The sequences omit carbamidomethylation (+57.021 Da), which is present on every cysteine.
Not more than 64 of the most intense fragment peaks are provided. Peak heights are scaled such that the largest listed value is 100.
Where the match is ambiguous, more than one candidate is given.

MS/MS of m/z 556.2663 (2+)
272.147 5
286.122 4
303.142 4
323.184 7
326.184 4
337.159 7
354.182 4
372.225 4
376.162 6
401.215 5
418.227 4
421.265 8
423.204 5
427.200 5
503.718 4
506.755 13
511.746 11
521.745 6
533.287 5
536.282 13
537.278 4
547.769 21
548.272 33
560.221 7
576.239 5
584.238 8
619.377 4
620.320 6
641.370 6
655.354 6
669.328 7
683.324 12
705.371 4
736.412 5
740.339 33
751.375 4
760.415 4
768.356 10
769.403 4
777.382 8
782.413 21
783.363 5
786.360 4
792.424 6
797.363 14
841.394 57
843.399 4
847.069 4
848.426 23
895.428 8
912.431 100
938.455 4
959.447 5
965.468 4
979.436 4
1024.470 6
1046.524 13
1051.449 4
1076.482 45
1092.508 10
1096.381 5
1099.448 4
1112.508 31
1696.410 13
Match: AQATGM[Oxidation]DVFR (confidence 99%)
PTMs: oxidation on M6
Calculated mass: 1110.5128 Da
Explained intensity: 36%
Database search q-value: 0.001
Measured neutral mass: 1110.518 Da
Order not fixed by the main ion series: A1-Q2, D7-R10
Assignments: {"912.431": "y8+", "841.394": "y7+", "740.339": "y6+", "848.426": "y8-CH4SO+", "536.282": "y4+", "683.324": "y5+", "511.746": "y9-H2O++", "576.239": "b6+", "354.182": "b4-H2O+"}

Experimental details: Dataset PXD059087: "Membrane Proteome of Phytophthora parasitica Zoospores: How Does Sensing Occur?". The specimen is from Phytophthora nicotianae. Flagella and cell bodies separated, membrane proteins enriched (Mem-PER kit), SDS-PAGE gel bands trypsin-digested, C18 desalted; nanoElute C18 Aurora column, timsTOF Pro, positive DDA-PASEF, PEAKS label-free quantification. Experimental condition: material: zoospore flagella membrane fraction; time: zoospore stage; medium: V8 liquid medium, then 2% water agar for 7 days, zoospores released in water; extract: membrane-enriched (Mem-PER), SDS-PAGE gel band in-gel tryptic digest. Proteolytic enzyme: trypsin. The experiment used timsTOF Pro as its mass spectrometer.